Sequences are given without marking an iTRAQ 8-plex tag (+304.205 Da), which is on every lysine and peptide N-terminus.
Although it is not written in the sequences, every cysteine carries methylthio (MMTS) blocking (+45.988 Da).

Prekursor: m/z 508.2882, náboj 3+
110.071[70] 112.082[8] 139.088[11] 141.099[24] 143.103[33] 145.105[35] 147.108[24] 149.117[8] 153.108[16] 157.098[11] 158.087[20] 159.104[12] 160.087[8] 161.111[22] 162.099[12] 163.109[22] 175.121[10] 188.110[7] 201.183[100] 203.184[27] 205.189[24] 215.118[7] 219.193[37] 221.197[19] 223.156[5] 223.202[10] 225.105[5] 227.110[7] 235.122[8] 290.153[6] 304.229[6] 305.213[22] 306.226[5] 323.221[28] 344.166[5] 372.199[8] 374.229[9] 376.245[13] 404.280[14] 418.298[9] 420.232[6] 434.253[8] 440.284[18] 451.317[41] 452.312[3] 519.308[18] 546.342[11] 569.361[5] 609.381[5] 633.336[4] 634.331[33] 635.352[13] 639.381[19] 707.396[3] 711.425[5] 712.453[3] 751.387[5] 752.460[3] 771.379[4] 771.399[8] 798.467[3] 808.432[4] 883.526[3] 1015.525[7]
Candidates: {"VDDHLMGK": 0.99}
Chemical formula: C52[13C]14H111N17[15N]2O19S
Calculated mass: 1521.8435 Da
Share of listed intensity explained: 24%
Bond coverage: 7 of 7
Protein: Luc7-like protein 3 (LUC7L3, O95232)
Protein positions: 208-215
Precursor neutral mass: 1521.843 Da
Order not shown by the fragments: none
Interpreted peaks: 110.071 [Imm-H]; 305.213 [cleaved tag]; 404.280 [b1]; 451.317 [y1]; 519.308 [b2]; 634.331 [b3]; 639.381 [y3]; 752.460 [y4]; 771.399 [b4]; 1015.525 [b6]

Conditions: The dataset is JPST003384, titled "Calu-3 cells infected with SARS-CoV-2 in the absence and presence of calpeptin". Taxonomy: Homo sapiens. The study examines how the proteome of the human lung adenocarcinoma cell line Calu-3 changes on SARS-CoV-2 infection. Infection was done with and without calpeptin, a cysteine protease inhibitor that acts on the viral protease Mpro and on host cathepsin L and calpain. Each sample was fractionated, apparently by cation exchange, and the fractions were analysed by LC-MS/MS. Experimental condition: strain: Calu-3; material: cells. The digest was prepared with trypsin. The experiment used TripleTOF 5600 as its mass spectrometer.